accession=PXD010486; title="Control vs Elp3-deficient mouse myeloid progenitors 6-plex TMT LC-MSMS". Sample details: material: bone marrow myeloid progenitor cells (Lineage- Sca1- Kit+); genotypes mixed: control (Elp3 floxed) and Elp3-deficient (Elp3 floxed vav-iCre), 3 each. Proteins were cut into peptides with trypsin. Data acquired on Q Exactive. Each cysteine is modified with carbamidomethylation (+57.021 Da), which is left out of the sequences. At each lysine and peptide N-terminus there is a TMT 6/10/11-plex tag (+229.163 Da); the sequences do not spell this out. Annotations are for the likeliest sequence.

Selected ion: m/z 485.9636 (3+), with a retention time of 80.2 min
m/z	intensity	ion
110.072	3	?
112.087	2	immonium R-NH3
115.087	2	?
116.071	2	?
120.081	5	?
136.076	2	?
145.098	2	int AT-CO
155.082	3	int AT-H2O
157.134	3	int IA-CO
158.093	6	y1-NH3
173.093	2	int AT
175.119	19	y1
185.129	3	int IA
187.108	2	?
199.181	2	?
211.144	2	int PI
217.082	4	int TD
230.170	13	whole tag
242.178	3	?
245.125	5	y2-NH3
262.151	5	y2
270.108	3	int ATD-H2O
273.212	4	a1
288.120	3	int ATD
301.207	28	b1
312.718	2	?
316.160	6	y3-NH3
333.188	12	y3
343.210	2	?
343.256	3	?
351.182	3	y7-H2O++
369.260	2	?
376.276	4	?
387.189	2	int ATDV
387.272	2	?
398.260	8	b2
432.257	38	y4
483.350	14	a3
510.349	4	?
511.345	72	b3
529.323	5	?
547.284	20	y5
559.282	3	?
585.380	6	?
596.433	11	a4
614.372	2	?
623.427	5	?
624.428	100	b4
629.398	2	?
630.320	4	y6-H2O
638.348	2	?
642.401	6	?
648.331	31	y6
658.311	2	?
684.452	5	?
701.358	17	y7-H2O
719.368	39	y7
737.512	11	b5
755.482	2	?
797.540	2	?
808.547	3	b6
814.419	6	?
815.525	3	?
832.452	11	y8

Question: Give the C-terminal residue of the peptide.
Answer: R = arginine.

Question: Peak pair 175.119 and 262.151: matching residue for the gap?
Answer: gap=87.032; residue=serine (S); residue mass=87.032

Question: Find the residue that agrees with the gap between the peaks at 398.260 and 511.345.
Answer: The gap equals 113.085 and corresponds to leucine or isoleucine (L/I), which has a residue mass of 113.084.

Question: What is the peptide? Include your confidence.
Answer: APILIATDVASR (99%)

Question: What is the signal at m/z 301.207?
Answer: Identity of m/z 301.207: b1 - the first residue (A), charge 1+.

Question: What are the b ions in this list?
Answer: b1, b2, b3, b4, b5 and b6.

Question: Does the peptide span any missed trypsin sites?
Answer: No missed sites.

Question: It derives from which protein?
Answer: Probable ATP-dependent RNA helicase DDX5 (Ddx5, Q61656), residues 392 to 403; it is shared, with other genes numbering 1.